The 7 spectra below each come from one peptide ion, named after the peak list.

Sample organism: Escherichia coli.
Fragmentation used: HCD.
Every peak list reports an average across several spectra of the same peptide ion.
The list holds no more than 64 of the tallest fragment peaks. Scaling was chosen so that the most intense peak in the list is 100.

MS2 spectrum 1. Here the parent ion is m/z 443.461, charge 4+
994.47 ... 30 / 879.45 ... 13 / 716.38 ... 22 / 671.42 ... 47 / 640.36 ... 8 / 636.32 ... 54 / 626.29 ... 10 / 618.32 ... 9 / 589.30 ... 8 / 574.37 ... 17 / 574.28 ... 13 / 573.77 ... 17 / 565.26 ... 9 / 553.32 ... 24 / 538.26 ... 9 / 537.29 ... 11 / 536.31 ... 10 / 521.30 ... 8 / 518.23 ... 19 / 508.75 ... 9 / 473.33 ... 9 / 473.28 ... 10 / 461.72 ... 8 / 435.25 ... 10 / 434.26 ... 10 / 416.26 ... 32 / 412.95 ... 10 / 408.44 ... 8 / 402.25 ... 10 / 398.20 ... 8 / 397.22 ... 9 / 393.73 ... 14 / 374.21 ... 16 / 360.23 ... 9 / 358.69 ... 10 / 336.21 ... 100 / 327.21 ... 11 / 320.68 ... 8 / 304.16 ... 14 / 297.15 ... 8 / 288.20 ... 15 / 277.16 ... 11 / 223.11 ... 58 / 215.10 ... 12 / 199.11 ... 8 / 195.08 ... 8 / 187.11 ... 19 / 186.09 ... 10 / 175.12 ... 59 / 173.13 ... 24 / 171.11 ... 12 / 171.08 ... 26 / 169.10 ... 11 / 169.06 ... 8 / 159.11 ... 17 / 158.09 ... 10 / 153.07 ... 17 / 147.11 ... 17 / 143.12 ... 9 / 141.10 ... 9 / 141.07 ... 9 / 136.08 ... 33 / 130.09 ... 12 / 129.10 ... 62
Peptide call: KANTS(+57.02)SMDYYHQLR
Chance of being right: 99%
Intensity explained: 25%
Cleavages seen: 7 of 13
Taxon: Escherichia coli
Assigned peaks:
994.47 ... 30 (y7) / 879.45 ... 13 (y6) / 716.38 ... 22 (y5) / 671.42 ... 47 (n/a) / 640.36 ... 8 (n/a) / 636.32 ... 54 (n/a) / 626.29 ... 10 (n/a) / 618.32 ... 9 (n/a) / 589.30 ... 8 (n/a) / 574.37 ... 17 (n/a) / 574.28 ... 13 (n/a) / 573.77 ... 17 (n/a) / 565.26 ... 9 (n/a) / 553.32 ... 24 (y4) / 538.26 ... 9 (n/a) / 537.29 ... 11 (n/a) / 536.31 ... 10 (n/a) / 521.30 ... 8 (n/a) / 518.23 ... 19 (n/a) / 508.75 ... 9 (n/a) / 473.33 ... 9 (n/a) / 473.28 ... 10 (n/a) / 461.72 ... 8 (n/a) / 435.25 ... 10 (n/a) / 434.26 ... 10 (n/a) / 416.26 ... 32 (y3) / 412.95 ... 10 (n/a) / 408.44 ... 8 (n/a) / 402.25 ... 10 (n/a) / 398.20 ... 8 (b4-NH3) / 397.22 ... 9 (b4-H2O) / 393.73 ... 14 (n/a) / 374.21 ... 16 (n/a) / 360.23 ... 9 (n/a) / 358.69 ... 10 (y5²⁺) / 336.21 ... 100 (n/a) / 327.21 ... 11 (n/a) / 320.68 ... 8 (n/a) / 304.16 ... 14 (n/a) / 297.15 ... 8 (b3-NH3) / 288.20 ... 15 (y2) / 277.16 ... 11 (y4²⁺) / 223.11 ... 58 (n/a) / 215.10 ... 12 (n/a) / 199.11 ... 8 (n/a) / 195.08 ... 8 (n/a) / 187.11 ... 19 (n/a) / 186.09 ... 10 (n/a) / 175.12 ... 59 (y1) / 173.13 ... 24 (n/a) / 171.11 ... 12 (n/a) / 171.08 ... 26 (n/a) / 169.10 ... 11 (n/a) / 169.06 ... 8 (n/a) / 159.11 ... 17 (n/a) / 158.09 ... 10 (y1-NH3) / 153.07 ... 17 (n/a) / 147.11 ... 17 (n/a) / 143.12 ... 9 (n/a) / 141.10 ... 9 (n/a) / 141.07 ... 9 (n/a) / 136.08 ... 33 (imm. Y) / 130.09 ... 12 (n/a) / 129.10 ... 62 (n/a)

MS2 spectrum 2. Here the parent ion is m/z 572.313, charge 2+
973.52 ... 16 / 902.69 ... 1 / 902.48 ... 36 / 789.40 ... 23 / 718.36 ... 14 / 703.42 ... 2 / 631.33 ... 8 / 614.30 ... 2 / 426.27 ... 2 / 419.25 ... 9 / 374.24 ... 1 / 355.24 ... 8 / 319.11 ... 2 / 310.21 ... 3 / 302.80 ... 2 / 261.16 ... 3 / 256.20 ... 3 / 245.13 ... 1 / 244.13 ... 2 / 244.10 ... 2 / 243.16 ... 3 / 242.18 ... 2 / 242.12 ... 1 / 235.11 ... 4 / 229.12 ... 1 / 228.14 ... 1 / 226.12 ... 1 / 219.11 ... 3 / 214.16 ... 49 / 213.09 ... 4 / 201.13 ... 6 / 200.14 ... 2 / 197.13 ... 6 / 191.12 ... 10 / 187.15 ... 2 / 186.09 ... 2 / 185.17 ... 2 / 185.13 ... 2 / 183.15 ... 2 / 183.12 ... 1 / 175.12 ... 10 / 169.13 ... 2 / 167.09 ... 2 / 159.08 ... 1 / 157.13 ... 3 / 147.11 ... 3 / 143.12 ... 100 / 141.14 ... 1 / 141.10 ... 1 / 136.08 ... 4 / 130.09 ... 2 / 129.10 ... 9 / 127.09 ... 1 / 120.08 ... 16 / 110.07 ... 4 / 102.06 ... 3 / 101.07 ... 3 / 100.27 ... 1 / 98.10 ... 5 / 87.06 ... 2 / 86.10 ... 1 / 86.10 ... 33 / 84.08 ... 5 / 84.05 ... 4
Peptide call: (+57.02)-IALASPDMIR
Chance of being right: 99%
Intensity explained: 69%
Cleavages seen: 7 of 9
Taxon: Escherichia coli
Assigned peaks:
973.52 ... 16 (y9) / 902.69 ... 1 (n/a) / 902.48 ... 36 (y8) / 789.40 ... 23 (y7) / 718.36 ... 14 (y6) / 703.42 ... 2 (n/a) / 631.33 ... 8 (y5) / 614.30 ... 2 (y5-NH3) / 426.27 ... 2 (b4) / 419.25 ... 9 (y3) / 374.24 ... 1 (n/a) / 355.24 ... 8 (b3) / 319.11 ... 2 (n/a) / 310.21 ... 3 (n/a) / 302.80 ... 2 (n/a) / 261.16 ... 3 (n/a) / 256.20 ... 3 (n/a) / 245.13 ... 1 (MI internal) / 244.13 ... 2 (n/a) / 244.10 ... 2 (n/a) / 243.16 ... 3 (n/a) / 242.18 ... 2 (n/a) / 242.12 ... 1 (n/a) / 235.11 ... 4 (n/a) / 229.12 ... 1 (n/a) / 228.14 ... 1 (n/a) / 226.12 ... 1 (n/a) / 219.11 ... 3 (n/a) / 214.16 ... 49 (a2) / 213.09 ... 4 (PD internal) / 201.13 ... 6 (n/a) / 200.14 ... 2 (n/a) / 197.13 ... 6 (n/a) / 191.12 ... 10 (n/a) / 187.15 ... 2 (n/a) / 186.09 ... 2 (n/a) / 185.17 ... 2 (n/a) / 185.13 ... 2 (AL internal) / 183.15 ... 2 (n/a) / 183.12 ... 1 (n/a) / 175.12 ... 10 (y1) / 169.13 ... 2 (n/a) / 167.09 ... 2 (n/a) / 159.08 ... 1 (AS internal) / 157.13 ... 3 (AL-CO internal) / 147.11 ... 3 (n/a) / 143.12 ... 100 (a1) / 141.14 ... 1 (n/a) / 141.10 ... 1 (n/a) / 136.08 ... 4 (n/a) / 130.09 ... 2 (n/a) / 129.10 ... 9 (n/a) / 127.09 ... 1 (n/a) / 120.08 ... 16 (n/a) / 110.07 ... 4 (n/a) / 102.06 ... 3 (n/a) / 101.07 ... 3 (n/a) / 100.27 ... 1 (n/a) / 98.10 ... 5 (n/a) / 87.06 ... 2 (n/a) / 86.10 ... 1 (n/a) / 86.10 ... 33 (imm. L/I) / 84.08 ... 5 (n/a) / 84.05 ... 4 (n/a)

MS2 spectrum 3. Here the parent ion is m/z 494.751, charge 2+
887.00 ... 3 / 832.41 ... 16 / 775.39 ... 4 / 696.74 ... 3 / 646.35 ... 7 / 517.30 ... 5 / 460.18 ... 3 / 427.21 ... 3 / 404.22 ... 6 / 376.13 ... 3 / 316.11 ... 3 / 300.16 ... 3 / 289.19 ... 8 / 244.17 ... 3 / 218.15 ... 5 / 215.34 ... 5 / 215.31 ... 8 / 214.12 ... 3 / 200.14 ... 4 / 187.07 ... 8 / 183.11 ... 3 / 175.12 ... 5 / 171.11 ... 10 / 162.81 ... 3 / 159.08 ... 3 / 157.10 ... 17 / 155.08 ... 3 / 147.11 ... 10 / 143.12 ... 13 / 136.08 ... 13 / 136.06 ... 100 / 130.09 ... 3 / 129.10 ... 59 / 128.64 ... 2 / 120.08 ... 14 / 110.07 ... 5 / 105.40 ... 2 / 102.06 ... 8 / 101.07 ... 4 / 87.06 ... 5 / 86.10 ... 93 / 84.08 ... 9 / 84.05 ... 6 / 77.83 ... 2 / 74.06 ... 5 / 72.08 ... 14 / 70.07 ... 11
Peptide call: (+43.01)-LGEELDAAK
Chance of being right: 99%
Intensity explained: 54%
Cleavages seen: 8 of 8
Taxon: Escherichia coli
Assigned peaks:
887.00 ... 3 (n/a) / 832.41 ... 16 (y8) / 775.39 ... 4 (y7) / 696.74 ... 3 (n/a) / 646.35 ... 7 (y6) / 517.30 ... 5 (y5) / 460.18 ... 3 (n/a) / 427.21 ... 3 (n/a) / 404.22 ... 6 (y4) / 376.13 ... 3 (n/a) / 316.11 ... 3 (GEE internal) / 300.16 ... 3 (LDA internal) / 289.19 ... 8 (y3) / 244.17 ... 3 (n/a) / 218.15 ... 5 (y2) / 215.34 ... 5 (n/a) / 215.31 ... 8 (n/a) / 214.12 ... 3 (b2) / 200.14 ... 4 (y2-H2O) / 187.07 ... 8 (GE internal) / 183.11 ... 3 (n/a) / 175.12 ... 5 (n/a) / 171.11 ... 10 (n/a) / 162.81 ... 3 (n/a) / 159.08 ... 3 (GE-CO internal) / 157.10 ... 17 (b1) / 155.08 ... 3 (n/a) / 147.11 ... 10 (y1) / 143.12 ... 13 (n/a) / 136.08 ... 13 (n/a) / 136.06 ... 100 (n/a) / 130.09 ... 3 (y1-NH3) / 129.10 ... 59 (a1) / 128.64 ... 2 (n/a) / 120.08 ... 14 (n/a) / 110.07 ... 5 (n/a) / 105.40 ... 2 (n/a) / 102.06 ... 8 (imm. E) / 101.07 ... 4 (n/a) / 87.06 ... 5 (n/a) / 86.10 ... 93 (imm. L/I) / 84.08 ... 9 (imm. K-NH3) / 84.05 ... 6 (imm. E-H2O) / 77.83 ... 2 (n/a) / 74.06 ... 5 (n/a) / 72.08 ... 14 (n/a) / 70.07 ... 11 (n/a)

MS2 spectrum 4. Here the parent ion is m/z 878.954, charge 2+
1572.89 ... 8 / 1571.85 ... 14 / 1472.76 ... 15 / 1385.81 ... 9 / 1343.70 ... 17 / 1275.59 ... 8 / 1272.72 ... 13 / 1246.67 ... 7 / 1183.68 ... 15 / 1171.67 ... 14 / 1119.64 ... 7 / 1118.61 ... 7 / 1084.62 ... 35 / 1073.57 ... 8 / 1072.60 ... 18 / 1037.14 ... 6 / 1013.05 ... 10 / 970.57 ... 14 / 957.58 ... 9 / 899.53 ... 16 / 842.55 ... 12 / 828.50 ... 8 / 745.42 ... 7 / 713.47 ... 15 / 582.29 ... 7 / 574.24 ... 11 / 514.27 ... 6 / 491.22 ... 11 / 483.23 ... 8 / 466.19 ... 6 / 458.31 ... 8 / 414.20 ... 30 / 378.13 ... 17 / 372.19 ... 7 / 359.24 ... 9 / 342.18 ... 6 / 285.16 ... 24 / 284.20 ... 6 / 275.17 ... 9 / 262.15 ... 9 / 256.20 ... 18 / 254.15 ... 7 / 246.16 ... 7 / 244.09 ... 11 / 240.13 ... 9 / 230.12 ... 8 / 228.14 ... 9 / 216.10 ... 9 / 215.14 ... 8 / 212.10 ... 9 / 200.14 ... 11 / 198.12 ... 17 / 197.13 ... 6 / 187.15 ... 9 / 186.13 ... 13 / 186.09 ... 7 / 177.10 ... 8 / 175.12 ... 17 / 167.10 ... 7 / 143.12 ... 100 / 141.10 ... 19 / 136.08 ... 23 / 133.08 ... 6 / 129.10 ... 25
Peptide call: (+57.02)-INEC(+57.02)VNAADLQLLAR
Chance of being right: 98%
Intensity explained: 43%
Cleavages seen: 11 of 14
Taxon: Escherichia coli
Assigned peaks:
1572.89 ... 8 (n/a) / 1571.85 ... 14 (n/a) / 1472.76 ... 15 (y13) / 1385.81 ... 9 (n/a) / 1343.70 ... 17 (y12) / 1275.59 ... 8 (n/a) / 1272.72 ... 13 (n/a) / 1246.67 ... 7 (n/a) / 1183.68 ... 15 (y11) / 1171.67 ... 14 (n/a) / 1119.64 ... 7 (n/a) / 1118.61 ... 7 (n/a) / 1084.62 ... 35 (y10) / 1073.57 ... 8 (n/a) / 1072.60 ... 18 (n/a) / 1037.14 ... 6 (n/a) / 1013.05 ... 10 (n/a) / 970.57 ... 14 (y9) / 957.58 ... 9 (n/a) / 899.53 ... 16 (y8) / 842.55 ... 12 (n/a) / 828.50 ... 8 (y7) / 745.42 ... 7 (n/a) / 713.47 ... 15 (y6) / 582.29 ... 7 (n/a) / 574.24 ... 11 (b4) / 514.27 ... 6 (n/a) / 491.22 ... 11 (n/a) / 483.23 ... 8 (n/a) / 466.19 ... 6 (n/a) / 458.31 ... 8 (n/a) / 414.20 ... 30 (b3) / 378.13 ... 17 (n/a) / 372.19 ... 7 (n/a) / 359.24 ... 9 (y3) / 342.18 ... 6 (n/a) / 285.16 ... 24 (b2) / 284.20 ... 6 (n/a) / 275.17 ... 9 (n/a) / 262.15 ... 9 (n/a) / 256.20 ... 18 (n/a) / 254.15 ... 7 (n/a) / 246.16 ... 7 (y2) / 244.09 ... 11 (NE internal) / 240.13 ... 9 (n/a) / 230.12 ... 8 (n/a) / 228.14 ... 9 (n/a) / 216.10 ... 9 (NE-CO internal) / 215.14 ... 8 (n/a) / 212.10 ... 9 (n/a) / 200.14 ... 11 (n/a) / 198.12 ... 17 (n/a) / 197.13 ... 6 (n/a) / 187.15 ... 9 (n/a) / 186.13 ... 13 (n/a) / 186.09 ... 7 (NA internal) / 177.10 ... 8 (n/a) / 175.12 ... 17 (y1) / 167.10 ... 7 (n/a) / 143.12 ... 100 (a1) / 141.10 ... 19 (n/a) / 136.08 ... 23 (n/a) / 133.08 ... 6 (n/a) / 129.10 ... 25 (n/a)

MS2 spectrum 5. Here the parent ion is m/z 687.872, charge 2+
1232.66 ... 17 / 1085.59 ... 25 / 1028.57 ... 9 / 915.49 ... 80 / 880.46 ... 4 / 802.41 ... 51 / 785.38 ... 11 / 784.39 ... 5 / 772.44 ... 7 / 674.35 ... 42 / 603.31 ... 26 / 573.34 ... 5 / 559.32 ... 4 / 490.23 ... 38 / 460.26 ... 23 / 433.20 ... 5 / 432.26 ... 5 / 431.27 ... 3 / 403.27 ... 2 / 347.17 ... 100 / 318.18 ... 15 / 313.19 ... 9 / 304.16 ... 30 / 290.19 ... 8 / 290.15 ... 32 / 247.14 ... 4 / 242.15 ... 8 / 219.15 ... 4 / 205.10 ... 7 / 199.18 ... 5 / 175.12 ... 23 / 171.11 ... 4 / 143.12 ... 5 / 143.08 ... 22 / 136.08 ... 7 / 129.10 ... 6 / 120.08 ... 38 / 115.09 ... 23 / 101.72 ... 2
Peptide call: (+43.01)-VFGILQALGEER
Chance of being right: 99%
Intensity explained: 93%
Cleavages seen: 11 of 11
Taxon: Escherichia coli
Assigned peaks:
1232.66 ... 17 (y11) / 1085.59 ... 25 (y10) / 1028.57 ... 9 (y9) / 915.49 ... 80 (y8) / 880.46 ... 4 (n/a) / 802.41 ... 51 (y7) / 785.38 ... 11 (y7-NH3) / 784.39 ... 5 (y7-H2O) / 772.44 ... 7 (b7) / 674.35 ... 42 (y6) / 603.31 ... 26 (y5) / 573.34 ... 5 (b5) / 559.32 ... 4 (n/a) / 490.23 ... 38 (y4) / 460.26 ... 23 (b4) / 433.20 ... 5 (y3) / 432.26 ... 5 (a4) / 431.27 ... 3 (FGIL internal) / 403.27 ... 2 (n/a) / 347.17 ... 100 (b3) / 318.18 ... 15 (FGI internal) / 313.19 ... 9 (LQA internal) / 304.16 ... 30 (y2) / 290.19 ... 8 (n/a) / 290.15 ... 32 (b2) / 247.14 ... 4 (n/a) / 242.15 ... 8 (LQ internal) / 219.15 ... 4 (n/a) / 205.10 ... 7 (FG internal) / 199.18 ... 5 (n/a) / 175.12 ... 23 (y1) / 171.11 ... 4 (GI internal) / 143.12 ... 5 (GI-CO internal) / 143.08 ... 22 (b1) / 136.08 ... 7 (n/a) / 129.10 ... 6 (n/a) / 120.08 ... 38 (imm. F) / 115.09 ... 23 (a1) / 101.72 ... 2 (n/a)

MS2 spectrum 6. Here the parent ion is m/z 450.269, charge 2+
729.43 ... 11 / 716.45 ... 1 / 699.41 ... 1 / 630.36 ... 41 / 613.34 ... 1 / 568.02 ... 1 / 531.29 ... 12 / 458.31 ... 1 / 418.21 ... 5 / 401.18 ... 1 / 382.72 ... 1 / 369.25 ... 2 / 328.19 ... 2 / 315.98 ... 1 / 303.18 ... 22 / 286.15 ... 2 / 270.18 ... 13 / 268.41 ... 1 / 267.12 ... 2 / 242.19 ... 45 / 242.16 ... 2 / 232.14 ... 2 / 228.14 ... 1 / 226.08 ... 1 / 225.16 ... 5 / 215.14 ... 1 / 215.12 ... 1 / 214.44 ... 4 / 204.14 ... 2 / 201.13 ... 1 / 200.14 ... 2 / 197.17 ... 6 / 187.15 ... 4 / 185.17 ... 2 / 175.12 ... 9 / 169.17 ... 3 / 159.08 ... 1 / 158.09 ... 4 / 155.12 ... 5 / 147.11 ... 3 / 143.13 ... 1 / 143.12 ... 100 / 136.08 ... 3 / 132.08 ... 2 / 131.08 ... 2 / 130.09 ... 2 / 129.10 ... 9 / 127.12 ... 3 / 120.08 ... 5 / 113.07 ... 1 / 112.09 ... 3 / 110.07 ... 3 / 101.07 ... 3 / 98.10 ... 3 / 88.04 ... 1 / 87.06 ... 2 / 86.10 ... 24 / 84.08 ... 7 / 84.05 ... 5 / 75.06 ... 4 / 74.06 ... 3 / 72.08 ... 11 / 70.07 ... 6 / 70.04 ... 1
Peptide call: (+57.02)-IVVLDAGR
Chance of being right: 99%
Intensity explained: 73%
Cleavages seen: 7 of 7
Taxon: Escherichia coli
Assigned peaks:
729.43 ... 11 (y7) / 716.45 ... 1 (n/a) / 699.41 ... 1 (n/a) / 630.36 ... 41 (y6) / 613.34 ... 1 (y6-NH3) / 568.02 ... 1 (n/a) / 531.29 ... 12 (y5) / 458.31 ... 1 (n/a) / 418.21 ... 5 (y4) / 401.18 ... 1 (y4-NH3) / 382.72 ... 1 (n/a) / 369.25 ... 2 (b3) / 328.19 ... 2 (VLD internal) / 315.98 ... 1 (n/a) / 303.18 ... 22 (y3) / 286.15 ... 2 (y3-NH3) / 270.18 ... 13 (b2) / 268.41 ... 1 (n/a) / 267.12 ... 2 (n/a) / 242.19 ... 45 (a2) / 242.16 ... 2 (n/a) / 232.14 ... 2 (y2) / 228.14 ... 1 (n/a) / 226.08 ... 1 (n/a) / 225.16 ... 5 (n/a) / 215.14 ... 1 (n/a) / 215.12 ... 1 (y2-NH3) / 214.44 ... 4 (n/a) / 204.14 ... 2 (n/a) / 201.13 ... 1 (n/a) / 200.14 ... 2 (n/a) / 197.17 ... 6 (n/a) / 187.15 ... 4 (n/a) / 185.17 ... 2 (n/a) / 175.12 ... 9 (y1) / 169.17 ... 3 (n/a) / 159.08 ... 1 (n/a) / 158.09 ... 4 (y1-NH3) / 155.12 ... 5 (n/a) / 147.11 ... 3 (n/a) / 143.13 ... 1 (n/a) / 143.12 ... 100 (a1) / 136.08 ... 3 (n/a) / 132.08 ... 2 (n/a) / 131.08 ... 2 (n/a) / 130.09 ... 2 (n/a) / 129.10 ... 9 (n/a) / 127.12 ... 3 (n/a) / 120.08 ... 5 (n/a) / 113.07 ... 1 (n/a) / 112.09 ... 3 (imm. R-NH3) / 110.07 ... 3 (n/a) / 101.07 ... 3 (n/a) / 98.10 ... 3 (n/a) / 88.04 ... 1 (imm. D) / 87.06 ... 2 (n/a) / 86.10 ... 24 (imm. L/I) / 84.08 ... 7 (n/a) / 84.05 ... 5 (n/a) / 75.06 ... 4 (n/a) / 74.06 ... 3 (n/a) / 72.08 ... 11 (imm. V) / 70.07 ... 6 (n/a) / 70.04 ... 1 (n/a)

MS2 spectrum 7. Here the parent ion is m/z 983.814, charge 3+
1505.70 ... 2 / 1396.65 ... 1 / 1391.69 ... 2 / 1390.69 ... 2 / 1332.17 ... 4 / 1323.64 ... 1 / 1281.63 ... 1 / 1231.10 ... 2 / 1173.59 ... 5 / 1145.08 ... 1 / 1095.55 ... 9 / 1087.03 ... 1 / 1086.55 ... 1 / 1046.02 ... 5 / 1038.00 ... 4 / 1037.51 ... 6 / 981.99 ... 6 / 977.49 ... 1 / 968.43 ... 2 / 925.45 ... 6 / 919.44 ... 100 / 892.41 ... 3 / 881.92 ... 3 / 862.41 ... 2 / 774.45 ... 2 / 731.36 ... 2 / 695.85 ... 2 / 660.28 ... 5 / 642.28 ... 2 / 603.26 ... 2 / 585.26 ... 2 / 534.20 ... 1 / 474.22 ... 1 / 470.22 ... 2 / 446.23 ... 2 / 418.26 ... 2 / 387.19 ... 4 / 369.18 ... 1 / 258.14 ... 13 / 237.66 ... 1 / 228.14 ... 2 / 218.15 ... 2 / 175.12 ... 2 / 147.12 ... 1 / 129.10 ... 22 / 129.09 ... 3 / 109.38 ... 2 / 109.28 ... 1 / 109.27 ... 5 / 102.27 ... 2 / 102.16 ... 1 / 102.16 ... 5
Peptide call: (+58.01)-VETTDGVVQLSGTVDSQAQSDRAESIAK
Chance of being right: 99%
Intensity explained: 41%
Cleavages seen: 17 of 27
Taxon: Escherichia coli
Assigned peaks:
1505.70 ... 2 (y14) / 1396.65 ... 1 (y27²⁺) / 1391.69 ... 2 (y13+i) / 1390.69 ... 2 (y13) / 1332.17 ... 4 (y26²⁺) / 1323.64 ... 1 (y26-NH3²⁺) / 1281.63 ... 1 (y25²⁺) / 1231.10 ... 2 (y24²⁺) / 1173.59 ... 5 (y23²⁺) / 1145.08 ... 1 (y22²⁺) / 1095.55 ... 9 (y21²⁺) / 1087.03 ... 1 (y21-NH3²⁺) / 1086.55 ... 1 (y10-H2O) / 1046.02 ... 5 (y20²⁺) / 1038.00 ... 4 (y20-NH3²⁺+i) / 1037.51 ... 6 (y20-NH3²⁺) / 981.99 ... 6 (y19²⁺) / 977.49 ... 1 (n/a) / 968.43 ... 2 (n/a) / 925.45 ... 6 (y18²⁺) / 919.44 ... 100 (n/a) / 892.41 ... 3 (n/a) / 881.92 ... 3 (y17²⁺) / 862.41 ... 2 (n/a) / 774.45 ... 2 (y7) / 731.36 ... 2 (n/a) / 695.85 ... 2 (y13²⁺) / 660.28 ... 5 (n/a) / 642.28 ... 2 (n/a) / 603.26 ... 2 (n/a) / 585.26 ... 2 (n/a) / 534.20 ... 1 (n/a) / 474.22 ... 1 (n/a) / 470.22 ... 2 (n/a) / 446.23 ... 2 (n/a) / 418.26 ... 2 (y4) / 387.19 ... 4 (n/a) / 369.18 ... 1 (n/a) / 258.14 ... 13 (LSG internal) / 237.66 ... 1 (n/a) / 228.14 ... 2 (n/a) / 218.15 ... 2 (y2) / 175.12 ... 2 (n/a) / 147.12 ... 1 (y1) / 129.10 ... 22 (y1-H2O) / 129.09 ... 3 (n/a) / 109.38 ... 2 (n/a) / 109.28 ... 1 (n/a) / 109.27 ... 5 (n/a) / 102.27 ... 2 (n/a) / 102.16 ... 1 (n/a) / 102.16 ... 5 (n/a)